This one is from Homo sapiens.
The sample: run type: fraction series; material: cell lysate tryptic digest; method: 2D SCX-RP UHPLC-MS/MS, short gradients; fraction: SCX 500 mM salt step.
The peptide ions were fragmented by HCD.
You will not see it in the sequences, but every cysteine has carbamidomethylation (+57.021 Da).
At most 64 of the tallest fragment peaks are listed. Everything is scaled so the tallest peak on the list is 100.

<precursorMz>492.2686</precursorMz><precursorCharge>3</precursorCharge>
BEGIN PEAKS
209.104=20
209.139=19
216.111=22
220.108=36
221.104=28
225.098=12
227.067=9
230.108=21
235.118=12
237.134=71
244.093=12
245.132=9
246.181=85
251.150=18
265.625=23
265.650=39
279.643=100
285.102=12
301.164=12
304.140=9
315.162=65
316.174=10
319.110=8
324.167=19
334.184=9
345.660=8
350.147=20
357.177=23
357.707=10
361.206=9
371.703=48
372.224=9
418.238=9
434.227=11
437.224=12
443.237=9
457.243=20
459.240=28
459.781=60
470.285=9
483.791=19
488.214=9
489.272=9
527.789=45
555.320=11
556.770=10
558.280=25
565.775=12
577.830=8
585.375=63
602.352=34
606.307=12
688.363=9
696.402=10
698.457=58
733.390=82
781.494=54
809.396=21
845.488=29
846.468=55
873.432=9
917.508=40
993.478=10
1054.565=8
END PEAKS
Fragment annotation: 246.181 = y2 +VK, 361.206 = y3 +D, 489.272 = y4 +Q, 602.352 = y5 +L, 733.390 = y6 +M, 846.468 = y7 +L, 917.508 = y8 +A, 1054.565 = y9 +H, 527.789 = y9(2+), 688.363 = y12(2+) +HSP, 459.240 = y12(3+), 237.134 = b2 +VH, 324.167 = b3 +S, 558.280 = b5 +PH, 279.643 = b5(2+), 315.162 = b6(2+) +A, 371.703 = b7(2+) +L, 873.432 = b8 +M, 437.224 = b8(2+), 606.307 = b11-18(2+), 209.139 = a2, 209.104 = int(HA), 225.098 = int(HS), 235.118 = int(PH), 244.093 = int(QD), 245.132 = int(LM), 357.177 = int(LQD), 488.214 = int(MLQD)
Best match: VHSPHALMLQDVK
Estimated confidence: 99%
Modified residues: none
Precursor error: +5.2 ppm
Backbone bonds with an ion: 11 of 12